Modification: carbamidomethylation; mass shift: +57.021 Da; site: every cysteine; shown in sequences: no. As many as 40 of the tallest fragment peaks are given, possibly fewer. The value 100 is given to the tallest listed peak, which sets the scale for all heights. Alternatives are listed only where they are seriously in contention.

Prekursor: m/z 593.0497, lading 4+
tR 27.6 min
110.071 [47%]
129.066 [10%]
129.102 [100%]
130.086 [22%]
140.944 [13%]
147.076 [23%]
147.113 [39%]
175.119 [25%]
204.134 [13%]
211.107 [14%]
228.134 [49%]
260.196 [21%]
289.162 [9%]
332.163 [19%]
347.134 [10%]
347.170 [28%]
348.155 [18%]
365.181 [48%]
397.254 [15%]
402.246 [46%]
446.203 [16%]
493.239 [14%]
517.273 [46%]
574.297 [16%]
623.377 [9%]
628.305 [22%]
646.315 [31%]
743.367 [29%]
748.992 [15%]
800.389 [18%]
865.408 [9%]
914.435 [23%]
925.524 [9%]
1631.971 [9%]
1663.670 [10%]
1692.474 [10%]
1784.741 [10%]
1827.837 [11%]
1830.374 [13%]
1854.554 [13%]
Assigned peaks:
* 175.12 = y1
* 289.16 = y2
* 402.25 = y3
* 517.27 = y4
* 646.32 = y5
* 743.37 = y6
* 800.39 = y7
* 914.44 = y8
* 493.24 = y9²⁺
* 129.10 = b2²⁺
* 628.31 = y5-H2O
* 228.13 = int(LN)
* 110.07 = imm(H)
Leading candidate: KKFQGIKHECQANGPEDLNR
Confidence in the match: 99%
Could also be: none
Formula: C100H161N33O32S
Error: -0.4 ppm
Source protein: Destrin (DSTN, P60981)
Location: 126-145
Observed mass: 2368.170 Da

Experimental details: The sample was sourced from Homo sapiens. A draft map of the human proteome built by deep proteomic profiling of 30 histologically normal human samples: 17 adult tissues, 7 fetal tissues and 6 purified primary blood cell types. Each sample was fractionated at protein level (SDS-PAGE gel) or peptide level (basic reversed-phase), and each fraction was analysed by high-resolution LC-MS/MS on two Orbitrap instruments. Peptides were generated by digestion with trypsin. Tandem mass spectra were obtained by HCD.